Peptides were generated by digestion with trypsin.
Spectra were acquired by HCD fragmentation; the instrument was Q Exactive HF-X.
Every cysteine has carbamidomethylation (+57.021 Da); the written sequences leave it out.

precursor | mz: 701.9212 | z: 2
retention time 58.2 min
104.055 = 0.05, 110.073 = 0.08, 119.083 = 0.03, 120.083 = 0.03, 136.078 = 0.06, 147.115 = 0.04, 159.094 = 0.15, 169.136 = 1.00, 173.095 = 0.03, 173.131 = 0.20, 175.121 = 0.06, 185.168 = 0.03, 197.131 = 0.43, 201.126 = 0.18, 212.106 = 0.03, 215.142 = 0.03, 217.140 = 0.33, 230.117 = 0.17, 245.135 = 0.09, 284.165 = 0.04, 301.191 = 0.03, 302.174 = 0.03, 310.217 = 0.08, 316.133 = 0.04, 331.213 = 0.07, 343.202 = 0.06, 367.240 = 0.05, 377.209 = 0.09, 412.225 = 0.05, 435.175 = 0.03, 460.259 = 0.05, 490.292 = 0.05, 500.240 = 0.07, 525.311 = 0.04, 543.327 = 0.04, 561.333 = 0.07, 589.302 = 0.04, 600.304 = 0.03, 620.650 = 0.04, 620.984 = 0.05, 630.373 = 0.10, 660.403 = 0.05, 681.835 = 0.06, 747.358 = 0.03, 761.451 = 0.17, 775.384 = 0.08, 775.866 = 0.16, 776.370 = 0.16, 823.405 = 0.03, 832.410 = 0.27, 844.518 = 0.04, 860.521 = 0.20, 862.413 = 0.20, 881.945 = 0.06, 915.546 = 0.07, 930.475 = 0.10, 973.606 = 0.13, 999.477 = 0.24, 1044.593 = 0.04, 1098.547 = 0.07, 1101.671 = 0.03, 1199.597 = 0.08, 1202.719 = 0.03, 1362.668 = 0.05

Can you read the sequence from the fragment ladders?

Precursor m/z = 701.9212, charge = 2+, neutral mass = 1401.828 Da.

We read the y series from the C-terminus, starting from water plus a proton (19.018):
y1 147.115: +128.097 = K
y3 377.209: +230.094 = a gap consistent with E + T, or M + V
y4 490.292: +113.083 = L/I
y5 561.333: +71.041 = A
y6 660.403: +99.070 = V
y7 761.451: +101.048 = T
y8 860.521: +99.070 = V
y9 973.606: +113.085 = L/I
y10 1101.671: +128.065 = Q
y11 1202.719: +101.048 = T
Subtract the last y ion from the whole peptide (MH+): 200.12 = a gap consistent with L/I + S, or T + V

Series: b; read from: N-terminus; start: a proton (1.007):
b2 201.126: +200.119 = a gap consistent with L/I + S, or T + V
b3 302.174: +101.048 = T
b5 543.327: +241.153 = a gap consistent with L/I + Q

These steps get as far as [200.119 Da]TQLVTVAL[230.094 Da]K, leaving the gaps open. I and L are not distinguished.

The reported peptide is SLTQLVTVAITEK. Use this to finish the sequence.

The gap of 200.119 is SL, calculated 200.116.
The gap of 230.094 is TE, calculated 230.090.
Its calculated mass is 1401.808 Da, and the precursor gives 1401.828.

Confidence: 99%
Ions assigned: 147.115 y1, 173.131 a2, 201.126 b2, 284.165 b3-H2O, 302.174 b3, 343.202 internal LTQ, 377.209 y3, 412.225 b4-H2O, 490.292 y4, 525.311 b5-H2O, 543.327 b5, 561.333 y5, 660.403 y6, 761.451 y7, 860.521 y8, 973.606 y9, 1101.671 y10, 1202.719 y11
Another precursor seems to contribute: LMPVLGMYTVHSWEEGVR [z=3] - 175.121 y1, 245.135 b2, 331.213 y3, 460.259 y4, 589.302 y5, 775.384 y6, 862.413 y7, 999.477 y8, 1098.547 y9, 1199.597 y10, 1362.668 y11